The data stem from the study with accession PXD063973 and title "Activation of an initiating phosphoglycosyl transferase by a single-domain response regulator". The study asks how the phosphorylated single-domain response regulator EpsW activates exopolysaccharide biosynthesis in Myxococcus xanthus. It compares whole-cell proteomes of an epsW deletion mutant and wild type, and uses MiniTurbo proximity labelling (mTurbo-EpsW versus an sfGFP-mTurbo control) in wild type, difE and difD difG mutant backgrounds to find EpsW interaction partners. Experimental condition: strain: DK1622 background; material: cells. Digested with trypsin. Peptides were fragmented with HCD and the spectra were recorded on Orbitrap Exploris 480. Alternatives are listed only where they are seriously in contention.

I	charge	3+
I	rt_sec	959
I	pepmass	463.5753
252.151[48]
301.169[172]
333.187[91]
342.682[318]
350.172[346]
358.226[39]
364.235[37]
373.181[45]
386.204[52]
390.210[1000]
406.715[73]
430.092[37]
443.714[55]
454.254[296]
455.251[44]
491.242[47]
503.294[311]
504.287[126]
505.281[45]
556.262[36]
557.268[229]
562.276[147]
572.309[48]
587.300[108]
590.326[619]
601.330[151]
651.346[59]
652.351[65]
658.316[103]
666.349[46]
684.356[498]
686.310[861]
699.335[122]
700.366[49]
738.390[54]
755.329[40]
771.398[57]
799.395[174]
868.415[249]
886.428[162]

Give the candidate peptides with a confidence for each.
LRDGDEISLGASR
Confidence: confident, 99%
Other contenders: none found

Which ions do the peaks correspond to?
y3 = 333.187, y4 = 390.210, y5 = 503.294, y5(2+) = 252.151, y6 = 590.326, b5 = 557.268, b6 = 686.310, b7 = 799.395, b8 = 886.428, b8(2+) = 443.714, y4-17 = 373.181, b8-18 = 868.415, a6 = 658.316, a7 = 771.398

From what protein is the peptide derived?
Adenylate cyclase (MXAN_3956, Q1D5D7), residues 115 to 127.

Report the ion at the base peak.
Identity of m/z 390.210: y4 - the last 4 residues (GASR), charge 1+.